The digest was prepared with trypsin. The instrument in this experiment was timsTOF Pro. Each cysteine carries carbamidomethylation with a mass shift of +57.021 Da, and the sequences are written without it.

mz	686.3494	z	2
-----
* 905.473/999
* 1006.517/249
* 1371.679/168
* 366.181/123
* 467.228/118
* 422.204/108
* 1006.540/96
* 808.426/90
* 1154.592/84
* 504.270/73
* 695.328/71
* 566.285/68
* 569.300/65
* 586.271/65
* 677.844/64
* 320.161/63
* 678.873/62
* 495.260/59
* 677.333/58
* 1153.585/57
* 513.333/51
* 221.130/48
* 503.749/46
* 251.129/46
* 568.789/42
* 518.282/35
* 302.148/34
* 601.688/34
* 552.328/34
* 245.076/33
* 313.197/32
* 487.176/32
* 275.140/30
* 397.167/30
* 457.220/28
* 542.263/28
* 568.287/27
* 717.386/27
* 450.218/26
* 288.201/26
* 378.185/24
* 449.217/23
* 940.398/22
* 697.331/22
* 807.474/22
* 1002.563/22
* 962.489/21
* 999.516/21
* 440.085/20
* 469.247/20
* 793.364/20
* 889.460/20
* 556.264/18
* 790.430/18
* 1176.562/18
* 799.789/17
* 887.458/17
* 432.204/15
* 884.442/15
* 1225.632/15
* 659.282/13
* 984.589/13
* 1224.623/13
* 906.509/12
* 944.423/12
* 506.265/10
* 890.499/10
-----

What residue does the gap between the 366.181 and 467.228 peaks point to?
They sit 101.047 apart, and that matches threonine (T) (residue mass 101.048).

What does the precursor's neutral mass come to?
Using (m/z − 1.00728) × 2, the mass is 1370.684 Da.

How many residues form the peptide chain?
It contains 11 residues.

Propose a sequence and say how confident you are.
FAFTPLEDYLR
Estimated confidence: 99%

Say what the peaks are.
y7 at 905.473, y8 at 1006.517, b3 at 366.181, b4 at 467.228, y6 at 808.426, y5 at 695.328, y4 at 566.285, p-NH3++ at 677.844, int AFT at 320.161, p-H2O++ at 677.333, y9 at 1153.585, y9-NH3++ at 568.789, int AFT-H2O at 302.148, int ED at 245.076, y9-H2O++ at 568.287, y2 at 288.201, b4-H2O at 449.217, y7-H2O at 887.458, y10 iso1 at 1225.632, y10 at 1224.623

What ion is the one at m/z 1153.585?
The ion y9 gives the peak at m/z 1153.585; it corresponds to the last 9 residues (FTPLEDYLR), charge 1+.

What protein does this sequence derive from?
Cobalt-zinc-cadmium resistance protein czcB (CCNA_02472, A0A0H3CAR0), residues 107 to 117.

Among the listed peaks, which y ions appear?
y2, y4, y5, y6, y7, y8, y9 and y10.

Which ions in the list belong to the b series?
b3 and b4.